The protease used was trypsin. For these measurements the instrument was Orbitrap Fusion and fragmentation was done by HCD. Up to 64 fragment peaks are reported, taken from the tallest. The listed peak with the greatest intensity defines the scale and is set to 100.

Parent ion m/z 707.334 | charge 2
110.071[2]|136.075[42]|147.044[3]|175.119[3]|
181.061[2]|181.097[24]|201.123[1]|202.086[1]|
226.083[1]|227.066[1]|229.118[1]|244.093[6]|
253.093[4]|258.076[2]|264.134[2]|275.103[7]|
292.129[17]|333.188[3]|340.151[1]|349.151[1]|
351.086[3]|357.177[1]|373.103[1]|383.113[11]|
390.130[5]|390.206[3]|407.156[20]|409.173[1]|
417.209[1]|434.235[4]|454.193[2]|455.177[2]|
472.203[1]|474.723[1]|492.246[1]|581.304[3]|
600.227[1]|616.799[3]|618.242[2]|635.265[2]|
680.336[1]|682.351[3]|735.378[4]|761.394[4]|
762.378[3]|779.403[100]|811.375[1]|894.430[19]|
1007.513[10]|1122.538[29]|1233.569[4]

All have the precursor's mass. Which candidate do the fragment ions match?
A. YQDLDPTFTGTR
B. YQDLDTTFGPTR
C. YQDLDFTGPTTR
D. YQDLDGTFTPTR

A, i.e. YQDLDPTFTGTR.

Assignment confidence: confident
Peak assignments: imm Y 136.075, y1+ 175.119, int. DL-CO 201.123, int. DL 229.118, int. QD 244.093, a2+ 264.134, b2-NH3+ 275.103, b2+ 292.129, y3+ 333.188, int. QDL 357.177, b3-NH3+ 390.130, y7++ 390.206, b3+ 407.156, y4-NH3+ 417.209, y4+ 434.235, int. QDLD 472.203, y5+ 581.304, y11-H2O++ 616.799, b5-NH3+ 618.242, b5+ 635.265, y6+ 682.351, y7-H2O+ 761.394, y7-NH3+ 762.378, y7+ 779.403, y8+ 894.430, y9+ 1007.513, y10+ 1122.538, y11-NH3+ 1233.569